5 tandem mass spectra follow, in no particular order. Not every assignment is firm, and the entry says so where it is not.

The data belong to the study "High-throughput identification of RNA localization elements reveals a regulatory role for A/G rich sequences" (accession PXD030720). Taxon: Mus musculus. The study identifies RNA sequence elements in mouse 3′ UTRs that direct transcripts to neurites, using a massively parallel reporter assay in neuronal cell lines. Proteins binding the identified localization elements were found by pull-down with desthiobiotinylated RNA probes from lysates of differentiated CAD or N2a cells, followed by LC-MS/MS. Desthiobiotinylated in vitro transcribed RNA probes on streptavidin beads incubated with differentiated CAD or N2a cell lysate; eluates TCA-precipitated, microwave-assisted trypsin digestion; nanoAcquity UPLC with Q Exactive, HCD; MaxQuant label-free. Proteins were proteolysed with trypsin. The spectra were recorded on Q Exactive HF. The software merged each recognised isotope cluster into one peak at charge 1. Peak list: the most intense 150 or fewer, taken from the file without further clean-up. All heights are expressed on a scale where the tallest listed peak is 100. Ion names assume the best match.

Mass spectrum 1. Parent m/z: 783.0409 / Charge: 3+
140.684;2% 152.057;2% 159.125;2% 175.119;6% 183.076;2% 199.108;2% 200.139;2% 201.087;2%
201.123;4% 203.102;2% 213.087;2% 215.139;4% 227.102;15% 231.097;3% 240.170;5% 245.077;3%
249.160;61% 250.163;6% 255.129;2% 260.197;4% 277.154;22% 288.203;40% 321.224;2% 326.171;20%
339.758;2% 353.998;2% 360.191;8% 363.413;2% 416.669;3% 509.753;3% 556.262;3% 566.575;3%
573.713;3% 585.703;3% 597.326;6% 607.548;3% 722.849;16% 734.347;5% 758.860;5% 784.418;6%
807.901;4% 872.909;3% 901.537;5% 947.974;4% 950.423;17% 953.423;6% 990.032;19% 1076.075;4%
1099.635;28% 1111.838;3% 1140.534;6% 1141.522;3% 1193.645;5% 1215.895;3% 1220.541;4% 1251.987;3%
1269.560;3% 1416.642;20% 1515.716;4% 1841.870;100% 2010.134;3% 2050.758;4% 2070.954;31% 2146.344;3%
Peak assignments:
* 175.119 = y1
* 288.203 = y2
* 1140.534 = y9
* 1269.560 = y10
* 1416.642 = y11
* 1515.716 = y12
* 807.901 = y13++
* 2070.954 = y17
* 277.154 = b2
* 360.191 = b3-H2O
* 249.160 = a2
* 326.171 = internal-PEV
* 250.163 = a2 isotope
Peptide candidates:
1. YITEPEVVFEEHEVNEDIR: 0.90
Calculated monoisotopic mass: 2346.1016 Da

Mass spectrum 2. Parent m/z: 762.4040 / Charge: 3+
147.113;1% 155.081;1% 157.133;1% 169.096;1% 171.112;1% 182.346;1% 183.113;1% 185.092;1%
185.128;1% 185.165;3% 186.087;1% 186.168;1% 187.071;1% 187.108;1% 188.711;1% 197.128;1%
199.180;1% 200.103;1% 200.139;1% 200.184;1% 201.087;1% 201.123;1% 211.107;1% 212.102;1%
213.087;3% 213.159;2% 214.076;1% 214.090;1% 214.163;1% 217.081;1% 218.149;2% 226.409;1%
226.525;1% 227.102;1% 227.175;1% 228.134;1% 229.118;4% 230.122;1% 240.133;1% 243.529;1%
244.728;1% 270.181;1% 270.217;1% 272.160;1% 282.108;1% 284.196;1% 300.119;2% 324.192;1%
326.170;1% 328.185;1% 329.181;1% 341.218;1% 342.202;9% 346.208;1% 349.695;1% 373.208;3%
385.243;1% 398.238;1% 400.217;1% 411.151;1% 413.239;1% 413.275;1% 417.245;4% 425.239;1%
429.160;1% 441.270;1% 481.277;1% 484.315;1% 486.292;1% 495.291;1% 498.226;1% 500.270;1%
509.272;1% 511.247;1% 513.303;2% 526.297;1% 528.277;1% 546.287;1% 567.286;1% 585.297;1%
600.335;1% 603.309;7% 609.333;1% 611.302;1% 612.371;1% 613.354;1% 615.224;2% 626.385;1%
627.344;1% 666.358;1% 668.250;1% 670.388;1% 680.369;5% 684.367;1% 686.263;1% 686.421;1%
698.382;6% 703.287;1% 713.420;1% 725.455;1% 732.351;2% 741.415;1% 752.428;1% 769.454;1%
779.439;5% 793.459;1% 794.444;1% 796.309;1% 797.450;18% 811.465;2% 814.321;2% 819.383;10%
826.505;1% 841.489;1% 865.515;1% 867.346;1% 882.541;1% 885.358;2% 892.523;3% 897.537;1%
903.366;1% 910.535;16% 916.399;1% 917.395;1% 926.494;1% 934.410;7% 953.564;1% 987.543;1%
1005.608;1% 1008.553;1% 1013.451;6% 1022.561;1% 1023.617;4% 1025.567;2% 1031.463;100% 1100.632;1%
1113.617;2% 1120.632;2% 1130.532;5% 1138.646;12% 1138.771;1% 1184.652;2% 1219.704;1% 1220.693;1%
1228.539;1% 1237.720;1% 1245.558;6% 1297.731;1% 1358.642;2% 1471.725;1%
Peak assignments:
* 147.113 = y1
* 218.149 = y2
* 346.208 = y3
* 213.159 = b2
* 270.181 = b3
* 398.238 = b4
* 526.297 = b6
* 627.344 = b7
* 698.382 = b8
* 797.450 = b9
* 910.535 = b10
* 1023.617 = b11
* 1138.646 = b12
* 1237.720 = b13
* 200.139 = y2-H2O
* 201.123 = y2-NH3
* 329.181 = y3-NH3
* 509.272 = b6-NH3
* 609.333 = b7-H2O
* 680.369 = b8-H2O
* 779.439 = b9-H2O
* 892.523 = b10-H2O
* 1005.608 = b11-H2O
* 1120.632 = b12-H2O
* 1219.704 = b13-H2O
* 185.165 = a2
* 670.388 = a8
* 769.454 = a9
* 882.541 = a10
* 272.160 = internal-TAV
* 282.108 = internal-PDS-H2O
* 284.196 = internal-AVL
* 300.119 = internal-PDS
* 328.185 = internal-LDV
* 342.202 = internal-LLD
* 385.243 = internal-TAVL
* 425.239 = internal-LDVP
* 429.160 = internal-PDSE
* 441.270 = internal-VLLD
* 615.224 = internal-PDSEGE
* 186.168 = a2 isotope
* 214.163 = b2 isotope
Peptide candidates:
1. LVGQGATAVLLDVPDSEGESQAK as its M+1 isotope: 0.90
Calculated monoisotopic mass: 2283.1594 Da

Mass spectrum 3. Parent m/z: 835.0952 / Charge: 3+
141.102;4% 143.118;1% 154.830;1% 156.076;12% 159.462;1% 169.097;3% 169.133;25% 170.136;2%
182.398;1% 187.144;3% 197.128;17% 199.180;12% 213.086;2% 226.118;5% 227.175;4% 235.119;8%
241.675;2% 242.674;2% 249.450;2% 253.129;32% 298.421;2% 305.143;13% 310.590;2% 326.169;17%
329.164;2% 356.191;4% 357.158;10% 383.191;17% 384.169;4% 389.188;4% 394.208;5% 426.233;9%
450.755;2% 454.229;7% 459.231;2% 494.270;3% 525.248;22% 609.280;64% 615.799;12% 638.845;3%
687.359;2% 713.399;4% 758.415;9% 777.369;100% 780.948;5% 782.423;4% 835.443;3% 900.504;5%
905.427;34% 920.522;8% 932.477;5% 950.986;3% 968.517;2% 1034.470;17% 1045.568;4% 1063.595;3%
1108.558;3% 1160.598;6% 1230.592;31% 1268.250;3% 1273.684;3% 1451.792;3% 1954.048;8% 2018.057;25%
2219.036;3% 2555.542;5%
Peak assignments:
* 156.076 = y1
* 253.129 = y2
* 384.169 = y3
* 609.280 = y5
* 305.143 = y5++
* 777.369 = y7
* 389.188 = y7++
* 905.427 = y9
* 1034.470 = y10
* 1230.592 = y12
* 615.799 = y12++
* 227.175 = b2
* 713.399 = b7
* 1160.598 = b12
* 1273.684 = b13
* 235.119 = y2-H2O
* 782.423 = b8-H2O
* 968.517 = b10-H2O
* 1451.792 = b15-H2O
* 199.180 = a2
* 141.102 = internal-AP-CO
* 169.097 = internal-AP
* 169.133 = internal-PV-CO
* 197.128 = internal-PV
* 226.118 = internal-PQ
* 326.169 = internal-PVE
* 356.191 = internal-LGGQ
* 357.158 = internal-PQM
* 383.191 = internal-PVEG
* 394.208 = internal-PAPQ
* 454.229 = internal-PVEGA
* 525.248 = internal-PAPQM
* 170.136 = internal-PV-CO isotope
Peptide candidates:
1. ILGGQLMSVSSSLPVEGAPAPQMPH: 0.90
Calculated monoisotopic mass: 2502.2611 Da

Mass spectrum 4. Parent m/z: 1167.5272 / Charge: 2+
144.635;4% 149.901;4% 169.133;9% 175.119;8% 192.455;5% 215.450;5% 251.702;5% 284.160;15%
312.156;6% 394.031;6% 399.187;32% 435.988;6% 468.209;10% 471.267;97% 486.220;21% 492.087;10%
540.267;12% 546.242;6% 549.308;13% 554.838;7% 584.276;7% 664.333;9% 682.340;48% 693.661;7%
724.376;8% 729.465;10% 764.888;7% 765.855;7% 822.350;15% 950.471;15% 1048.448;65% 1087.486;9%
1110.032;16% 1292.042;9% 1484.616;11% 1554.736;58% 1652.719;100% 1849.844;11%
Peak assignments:
* 175.119 = y1
* 471.267 = y5
* 822.350 = y8
* 1048.448 = y10
* 1484.616 = y14
* 1652.719 = y16
* 284.160 = b3
* 399.187 = b4
* 486.220 = b5
* 682.340 = b7
* 724.376 = y8-H3PO4
* 950.471 = y10-H3PO4
* 1554.736 = y16-H3PO4
* 468.209 = b5-H2O
* 664.333 = b7-H2O
* 312.156 = internal-PVD
Peptide candidates:
1. SPVDSPVPASMFAPEPSS[Phospho]PGAAR: 0.80
2. SPVDSPVPASMFAPEPS[Phospho]SPGAAR: 0.10
Too few site-determining ions to place the modification firmly.

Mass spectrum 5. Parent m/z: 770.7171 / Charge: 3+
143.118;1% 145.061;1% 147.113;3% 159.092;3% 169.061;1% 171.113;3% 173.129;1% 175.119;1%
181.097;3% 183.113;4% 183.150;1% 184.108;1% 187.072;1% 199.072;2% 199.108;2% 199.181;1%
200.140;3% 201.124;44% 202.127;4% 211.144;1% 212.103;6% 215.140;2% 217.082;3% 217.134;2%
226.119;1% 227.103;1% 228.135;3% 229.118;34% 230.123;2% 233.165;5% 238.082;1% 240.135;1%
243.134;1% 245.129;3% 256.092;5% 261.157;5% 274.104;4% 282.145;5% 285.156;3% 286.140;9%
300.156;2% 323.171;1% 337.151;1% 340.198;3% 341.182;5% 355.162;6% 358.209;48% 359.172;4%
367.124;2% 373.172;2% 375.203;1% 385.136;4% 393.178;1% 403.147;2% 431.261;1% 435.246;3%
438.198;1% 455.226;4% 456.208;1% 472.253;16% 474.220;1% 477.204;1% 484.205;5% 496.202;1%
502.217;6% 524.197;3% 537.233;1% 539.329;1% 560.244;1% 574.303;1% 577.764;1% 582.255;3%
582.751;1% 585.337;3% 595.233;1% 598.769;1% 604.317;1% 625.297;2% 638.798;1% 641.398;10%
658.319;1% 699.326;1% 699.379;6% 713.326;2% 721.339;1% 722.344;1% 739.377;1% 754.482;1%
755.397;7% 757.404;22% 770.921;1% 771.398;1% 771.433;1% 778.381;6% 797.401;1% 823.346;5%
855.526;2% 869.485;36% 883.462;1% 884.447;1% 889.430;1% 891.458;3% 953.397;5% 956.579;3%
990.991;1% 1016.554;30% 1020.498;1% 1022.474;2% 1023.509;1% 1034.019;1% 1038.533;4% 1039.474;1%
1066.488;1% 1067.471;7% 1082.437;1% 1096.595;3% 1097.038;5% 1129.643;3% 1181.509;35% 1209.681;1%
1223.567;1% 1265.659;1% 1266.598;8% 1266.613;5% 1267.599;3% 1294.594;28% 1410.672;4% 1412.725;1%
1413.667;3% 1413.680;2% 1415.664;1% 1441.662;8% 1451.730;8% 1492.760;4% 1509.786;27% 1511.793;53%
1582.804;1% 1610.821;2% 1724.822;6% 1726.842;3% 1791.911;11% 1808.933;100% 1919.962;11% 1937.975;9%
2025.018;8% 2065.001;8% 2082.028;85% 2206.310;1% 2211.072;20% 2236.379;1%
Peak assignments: none
Peptide candidates: no reliable match